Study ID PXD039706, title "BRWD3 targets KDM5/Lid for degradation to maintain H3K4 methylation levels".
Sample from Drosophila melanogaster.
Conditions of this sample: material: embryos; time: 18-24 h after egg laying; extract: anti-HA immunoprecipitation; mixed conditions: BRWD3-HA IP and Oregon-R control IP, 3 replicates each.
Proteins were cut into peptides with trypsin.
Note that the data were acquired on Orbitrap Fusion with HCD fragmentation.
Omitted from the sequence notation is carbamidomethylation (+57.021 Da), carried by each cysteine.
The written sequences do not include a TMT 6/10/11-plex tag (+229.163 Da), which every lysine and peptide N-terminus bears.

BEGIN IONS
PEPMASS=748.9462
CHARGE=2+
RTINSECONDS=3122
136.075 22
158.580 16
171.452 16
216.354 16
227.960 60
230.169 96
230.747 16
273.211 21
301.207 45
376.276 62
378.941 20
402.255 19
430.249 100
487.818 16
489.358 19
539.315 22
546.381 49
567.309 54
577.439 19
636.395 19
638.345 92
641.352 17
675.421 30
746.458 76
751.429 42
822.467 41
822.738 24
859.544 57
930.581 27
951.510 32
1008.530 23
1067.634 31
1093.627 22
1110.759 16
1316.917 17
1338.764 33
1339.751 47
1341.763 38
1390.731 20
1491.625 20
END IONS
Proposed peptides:
#1 AEHALAEGLK [almost certain, 99%]
Modifications: only the fixed ones; Chemical formula: C61[13C]8H115N15[15N]2O19; Calculated monoisotopic mass: 1495.8764 Da; Error: +1.0 ppm; Backbone bonds with an ion: 9 of 9; Protein's organism: Drosophila melanogaster; Residues whose order the peaks leave open: none
Fragment annotation:
| m/z | ion |
|---|---|
| 376.276 | y1 |
| 489.358 | y2 |
| 546.381 | y3 |
| 675.421 | y4 |
| 746.458 | y5 |
| 859.544 | y6 |
| 930.581 | y7 |
| 1067.634 | y8 |
| 301.207 | b1 |
| 430.249 | b2 |
| 567.309 | b3 |
| 638.345 | b4 |
| 751.429 | b5 |
| 822.467 | b6 |
| 951.510 | b7 |
| 1008.530 | b8 |
| 273.211 | a1 |
| 402.255 | a2 |
| 539.315 | a3 |
| 230.169 | cleaved tag |